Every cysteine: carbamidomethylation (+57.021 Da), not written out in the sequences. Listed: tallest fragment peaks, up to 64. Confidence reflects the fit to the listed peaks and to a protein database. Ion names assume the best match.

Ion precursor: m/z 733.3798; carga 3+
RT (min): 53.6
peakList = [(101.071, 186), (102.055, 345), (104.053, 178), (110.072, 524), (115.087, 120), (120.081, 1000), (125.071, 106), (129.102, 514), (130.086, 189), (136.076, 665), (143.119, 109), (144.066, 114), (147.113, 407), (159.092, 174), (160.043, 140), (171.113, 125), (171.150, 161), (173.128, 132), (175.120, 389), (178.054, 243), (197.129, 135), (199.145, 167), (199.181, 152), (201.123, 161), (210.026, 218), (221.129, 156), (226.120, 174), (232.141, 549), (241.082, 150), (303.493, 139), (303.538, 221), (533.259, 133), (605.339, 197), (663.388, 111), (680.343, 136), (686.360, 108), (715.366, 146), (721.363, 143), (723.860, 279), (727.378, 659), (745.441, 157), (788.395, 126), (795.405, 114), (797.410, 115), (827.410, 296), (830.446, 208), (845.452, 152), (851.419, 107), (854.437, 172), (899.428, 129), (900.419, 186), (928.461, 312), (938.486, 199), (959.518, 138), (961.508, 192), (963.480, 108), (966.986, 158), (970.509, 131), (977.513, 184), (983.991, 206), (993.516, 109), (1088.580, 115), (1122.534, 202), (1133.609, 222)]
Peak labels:
175.12: y_1 +R
232.14: y_2 +G
680.34: y_6
827.41: y_7 +F
928.46: y_8 +T
533.26: y_9++ +H
1122.53: y_10 +G
605.34: b_5
830.45: b_7 +PQ
977.51: b_8 +F
1133.61: b_10 +VG
686.36: b_12++ +HT
795.41: b_14++ +FA
983.99: b_17++ +VYD
788.40: y_14-H2O++
221.13: b_4-NH3++
959.52: b_8-H2O
727.38: precursor-H2O+++
143.12: internal AV-CO
171.11: internal AV
226.12: internal PQ
101.07: imm. Q
110.07: imm. H
120.08: imm. F
136.08: imm. Y
Call: RSTIFPQFVGHTFAVYDGR
Assignment confidence: secure
Monoisotopic mass: 2197.1069 Da; Error: +4.9 ppm; Explained intensity: 51%; Measured neutral mass: 2197.118 Da

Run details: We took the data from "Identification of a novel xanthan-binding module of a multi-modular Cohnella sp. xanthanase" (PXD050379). The sample under study is from Cohnella sp. The sample: strain: 56 VKM B-36720; genome: JAZDQE000000000; material: culture supernatant (secretome); extract: in-gel tryptic digest. Cleaved with trypsin. Acquired on Q Exactive HF with HCD.